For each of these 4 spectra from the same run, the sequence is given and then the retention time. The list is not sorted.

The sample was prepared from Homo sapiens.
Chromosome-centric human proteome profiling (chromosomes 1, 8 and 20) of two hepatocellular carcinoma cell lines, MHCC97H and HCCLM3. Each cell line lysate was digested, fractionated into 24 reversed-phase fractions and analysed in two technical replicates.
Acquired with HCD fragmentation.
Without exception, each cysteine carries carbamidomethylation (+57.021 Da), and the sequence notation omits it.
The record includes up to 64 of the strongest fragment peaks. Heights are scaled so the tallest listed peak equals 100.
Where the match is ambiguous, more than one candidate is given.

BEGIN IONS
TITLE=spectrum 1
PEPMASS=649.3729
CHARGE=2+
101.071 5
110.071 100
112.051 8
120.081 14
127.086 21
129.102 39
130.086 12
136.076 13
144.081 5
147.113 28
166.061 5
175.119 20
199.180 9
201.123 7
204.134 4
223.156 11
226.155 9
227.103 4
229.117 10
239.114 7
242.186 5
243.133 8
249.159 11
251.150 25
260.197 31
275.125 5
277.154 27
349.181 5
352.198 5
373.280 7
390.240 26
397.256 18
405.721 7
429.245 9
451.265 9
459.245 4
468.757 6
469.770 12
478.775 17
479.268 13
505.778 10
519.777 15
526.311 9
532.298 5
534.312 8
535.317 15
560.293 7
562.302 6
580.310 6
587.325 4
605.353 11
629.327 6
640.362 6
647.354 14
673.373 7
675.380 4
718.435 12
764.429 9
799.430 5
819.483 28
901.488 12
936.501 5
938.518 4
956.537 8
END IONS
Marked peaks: 110.071 -> imm H | 129.102 -> y1-18 | 130.086 -> y1-17 | 147.113 -> y1 | 201.123 -> a2 | 223.156 -> int. IH-28 | 229.117 -> b2 | 239.114 -> int. HT | 242.186 -> y2-18 | 251.150 -> int. IH | 260.197 -> y2 | 275.125 -> int. HH | 352.198 -> int. IHT | 397.256 -> y3 | 459.245 -> int. LAHH | 469.770 -> y8-18^2+ | 478.775 -> y8^2+ | 519.777 -> b9^2+ | 526.311 -> y9-18^2+ | 534.312 -> y4 | 535.317 -> y9^2+ | 562.302 -> b5-18 | 580.310 -> b5 | 605.353 -> y5 | 640.362 -> p-18^2+ | 675.380 -> b6-18 | 718.435 -> y6 | 764.429 -> b7 | 819.483 -> y7 | 901.488 -> b8 | 956.537 -> y8
Sequence: LDIHTLAHHLK, probability 0.99
Elution time: 29.6 minutes

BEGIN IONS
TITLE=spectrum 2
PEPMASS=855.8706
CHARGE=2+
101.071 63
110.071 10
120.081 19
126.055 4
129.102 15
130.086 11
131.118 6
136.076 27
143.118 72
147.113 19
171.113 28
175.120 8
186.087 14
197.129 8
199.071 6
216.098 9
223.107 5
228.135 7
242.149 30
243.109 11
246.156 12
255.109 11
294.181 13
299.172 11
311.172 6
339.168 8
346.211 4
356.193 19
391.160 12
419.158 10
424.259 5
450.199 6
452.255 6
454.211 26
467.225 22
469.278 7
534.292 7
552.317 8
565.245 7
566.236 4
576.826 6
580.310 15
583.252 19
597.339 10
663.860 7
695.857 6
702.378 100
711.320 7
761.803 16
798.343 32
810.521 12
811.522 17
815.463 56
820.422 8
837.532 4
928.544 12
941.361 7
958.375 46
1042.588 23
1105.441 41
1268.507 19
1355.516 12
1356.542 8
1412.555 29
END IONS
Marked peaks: 101.071 -> imm Q | 120.081 -> imm F | 129.102 -> y1-18 | 130.086 -> y1-17 | 136.076 -> imm Y | 143.118 -> a2 | 147.113 -> y1 | 171.113 -> b2 | 186.087 -> int. QG | 216.098 -> int. SQ | 242.149 -> int. IQ | 294.181 -> y2 | 299.172 -> b3 | 339.168 -> b4-17 | 356.193 -> b4 | 454.211 -> y3 | 565.245 -> y4-18 | 583.252 -> y4 | 711.320 -> y5 | 761.803 -> y12-18^2+ | 798.343 -> y6 | 958.375 -> y7 | 1105.441 -> y8 | 1268.507 -> y9 | 1412.555 -> y11
Sequence: GIQGSYFCSQECFK, probability 0.99
Elution time: 34.1 minutes

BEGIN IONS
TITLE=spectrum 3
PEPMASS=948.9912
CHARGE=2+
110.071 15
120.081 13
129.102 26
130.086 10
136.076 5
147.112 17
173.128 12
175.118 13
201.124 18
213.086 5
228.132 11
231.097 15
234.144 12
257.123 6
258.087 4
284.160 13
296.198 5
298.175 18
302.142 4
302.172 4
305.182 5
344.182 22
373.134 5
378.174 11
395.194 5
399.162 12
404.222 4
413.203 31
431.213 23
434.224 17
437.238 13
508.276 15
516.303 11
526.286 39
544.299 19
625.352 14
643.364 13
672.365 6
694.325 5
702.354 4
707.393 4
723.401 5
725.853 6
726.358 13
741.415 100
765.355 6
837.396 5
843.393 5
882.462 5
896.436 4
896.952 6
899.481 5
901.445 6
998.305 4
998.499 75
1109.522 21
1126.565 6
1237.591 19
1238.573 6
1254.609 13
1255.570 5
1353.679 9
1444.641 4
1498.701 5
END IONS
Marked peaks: 129.102 -> y1-18 | 130.086 -> y1-17 | 147.112 -> y1 | 173.128 -> a2 | 201.124 -> b2 | 213.086 -> int. TE-18 | 228.132 -> int. VQ | 231.097 -> int. TE | 234.144 -> y2 | 257.123 -> int. QQ | 284.160 -> b3-18 | 302.172 -> b3 | 305.182 -> y3 | 344.182 -> int. LTE | 413.203 -> b4-18 | 431.213 -> b4 | 434.224 -> y4 | 437.238 -> int. PPIE | 508.276 -> int. PPIEA | 516.303 -> a5 | 526.286 -> b5-18 | 544.299 -> b5 | 625.352 -> b6-18 | 643.364 -> b6 | 694.325 -> int. PCPPIE | 723.401 -> y7-18 | 741.415 -> y7 | 882.462 -> b8-17 | 896.952 -> y16-17^2+ | 899.481 -> b8 | 901.445 -> y8 | 998.499 -> y9 | 1109.522 -> y10-17 | 1126.565 -> y10 | 1237.591 -> y11-17 | 1254.609 -> y11 | 1353.679 -> y12
Sequence: SLTELVQQPCPPIEASK, probability 0.99
Elution time: 36.2 minutes

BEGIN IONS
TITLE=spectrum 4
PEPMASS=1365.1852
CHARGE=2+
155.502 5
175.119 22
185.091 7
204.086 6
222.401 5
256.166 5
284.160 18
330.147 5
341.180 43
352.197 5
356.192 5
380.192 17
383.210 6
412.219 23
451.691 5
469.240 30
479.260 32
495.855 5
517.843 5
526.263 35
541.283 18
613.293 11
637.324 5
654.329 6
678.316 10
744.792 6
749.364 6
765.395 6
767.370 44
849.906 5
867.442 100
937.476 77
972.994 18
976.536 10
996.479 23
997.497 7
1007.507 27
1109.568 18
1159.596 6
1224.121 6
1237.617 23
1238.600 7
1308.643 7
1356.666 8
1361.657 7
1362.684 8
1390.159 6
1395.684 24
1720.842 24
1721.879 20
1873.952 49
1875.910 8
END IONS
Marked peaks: 175.119 -> y1 | 185.091 -> b2 | 256.166 -> a3 | 284.160 -> b3 | 341.180 -> b4 | 380.192 -> int. PGPGA | 383.210 -> y3 | 412.219 -> b5 | 469.240 -> b6 | 479.260 -> int. PGPGAV | 526.263 -> b7 | 541.283 -> y5 | 613.293 -> b8 | 767.370 -> b10-18 | 867.442 -> y9 | 937.476 -> y21^2+ | 972.994 -> y22^2+ | 996.479 -> y10 | 1109.568 -> y11 | 1237.617 -> y13 | 1308.643 -> y14 | 1356.666 -> p-17^2+ | 1395.684 -> y15 | 1873.952 -> y21
Sequence: [Acetyl]-AAVGAGGSTAAPGPGAVSAGALEPGTASAAHR, probability 0.99
Elution time: 32.6 minutes